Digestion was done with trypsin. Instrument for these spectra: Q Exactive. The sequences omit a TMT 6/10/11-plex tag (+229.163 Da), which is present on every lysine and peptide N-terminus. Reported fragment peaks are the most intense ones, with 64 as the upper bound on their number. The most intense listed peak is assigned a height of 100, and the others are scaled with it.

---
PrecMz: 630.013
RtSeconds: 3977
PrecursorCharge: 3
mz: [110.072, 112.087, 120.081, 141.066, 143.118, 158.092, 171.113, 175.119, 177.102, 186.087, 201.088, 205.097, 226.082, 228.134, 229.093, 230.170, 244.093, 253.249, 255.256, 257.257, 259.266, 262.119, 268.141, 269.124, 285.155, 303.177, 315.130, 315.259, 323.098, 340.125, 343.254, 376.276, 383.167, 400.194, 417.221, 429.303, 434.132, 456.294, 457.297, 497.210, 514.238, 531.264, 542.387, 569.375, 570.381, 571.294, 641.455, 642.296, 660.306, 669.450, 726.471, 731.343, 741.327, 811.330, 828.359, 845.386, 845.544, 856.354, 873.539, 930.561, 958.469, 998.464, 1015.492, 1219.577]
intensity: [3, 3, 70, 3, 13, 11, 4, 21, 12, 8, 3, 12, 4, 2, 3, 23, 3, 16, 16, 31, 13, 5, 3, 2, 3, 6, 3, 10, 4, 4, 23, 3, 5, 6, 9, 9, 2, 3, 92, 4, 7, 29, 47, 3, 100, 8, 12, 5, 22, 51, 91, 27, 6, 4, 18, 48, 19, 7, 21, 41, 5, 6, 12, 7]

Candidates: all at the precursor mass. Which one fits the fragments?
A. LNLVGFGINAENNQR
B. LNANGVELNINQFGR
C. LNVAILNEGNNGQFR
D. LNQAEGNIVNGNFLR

A

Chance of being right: 0.99
Peak labels:
ion	m/z
R-NH3 immonium	112.087
F immonium	120.081
int GI-CO	143.118
y_1-NH3	158.092
int GI	171.113
y_1	175.119
int GF-CO	177.102
int NA	186.087
int AE	201.088
int GF	205.097
int EN-H2O	226.082
int NL	228.134
int NN	229.093
whole tag	230.170
int EN	244.093
int GFG	262.119
int GIN	285.155
y_2	303.177
int NAE	315.130
a_1	315.259
b_1	343.254
y_3-NH3	400.194
y_3	417.221
a_2	429.303
b_2	457.297
y_4-NH3	514.238
y_4	531.264
a_3	542.387
b_3	570.381
a_4	641.455
y_5-H2O	642.296
y_5	660.306
b_4	669.450
b_5	726.471
y_6	731.343
y_7-NH3	828.359
y_7	845.386
a_6	845.544
b_6	873.539
b_7	930.561
y_8	958.469
y_9-NH3	998.464
y_9	1015.492
y_11	1219.577